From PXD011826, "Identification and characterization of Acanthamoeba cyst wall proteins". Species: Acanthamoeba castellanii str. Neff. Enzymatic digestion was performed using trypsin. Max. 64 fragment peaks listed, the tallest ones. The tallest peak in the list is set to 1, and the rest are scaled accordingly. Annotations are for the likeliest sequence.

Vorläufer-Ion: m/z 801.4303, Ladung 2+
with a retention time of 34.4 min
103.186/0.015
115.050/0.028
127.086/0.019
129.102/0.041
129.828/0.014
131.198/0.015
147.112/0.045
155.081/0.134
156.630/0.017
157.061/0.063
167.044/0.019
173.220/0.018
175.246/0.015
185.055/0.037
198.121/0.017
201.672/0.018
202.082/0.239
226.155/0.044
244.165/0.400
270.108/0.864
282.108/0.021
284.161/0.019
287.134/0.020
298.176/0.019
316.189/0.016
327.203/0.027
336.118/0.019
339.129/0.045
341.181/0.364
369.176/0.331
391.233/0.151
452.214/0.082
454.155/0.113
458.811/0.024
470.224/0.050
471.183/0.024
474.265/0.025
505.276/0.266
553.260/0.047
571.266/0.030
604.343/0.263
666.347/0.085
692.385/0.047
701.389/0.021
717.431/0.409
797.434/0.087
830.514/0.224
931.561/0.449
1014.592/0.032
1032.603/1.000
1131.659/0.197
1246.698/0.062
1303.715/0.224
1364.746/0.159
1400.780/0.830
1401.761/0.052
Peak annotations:
m/z 147.112: y1
m/z 244.165: y2
m/z 391.233: y3
m/z 505.276: y4
m/z 604.343: y5
m/z 717.431: y6
m/z 830.514: y7
m/z 931.561: y8
m/z 1032.603: y9
m/z 1131.659: y10
m/z 1246.698: y11
m/z 1303.715: y12
m/z 1400.780: y13
m/z 202.082: b2
m/z 471.183: b5
m/z 129.102: y1-H2O
m/z 226.155: y2-H2O
m/z 1014.592: y9-H2O
m/z 692.385: y13-NH3++
m/z 185.055: b2-NH3
m/z 282.108: b3-NH3
m/z 339.129: b4-NH3
m/z 454.155: b5-NH3
m/z 127.086: int(PG-CO)
m/z 155.081: int(PG)
m/z 270.108: int(PGD)
m/z 298.176: int(TTI-H2O)
m/z 316.189: int(TTI)
m/z 327.203: int(LVN)
m/z 369.176: int(PGDV)
m/z 470.224: int(PGDVT)
Proposed peptides: {"SNPGDVTTILVNFPK": 0.99}
Molecular formula: C72H116N18O23; Monoisotopic mass: 1600.8461 Da; Error: -0.0 ppm; Bond coverage: 13 of 14; Source protein: Twinarginine translocation pathway protein, putative (ACA1_068450, L8HFQ2); Protein's organism: Acanthamoeba castellanii; Measured neutral mass: 1600.846 Da; Residues the ladder does not order: S1-N2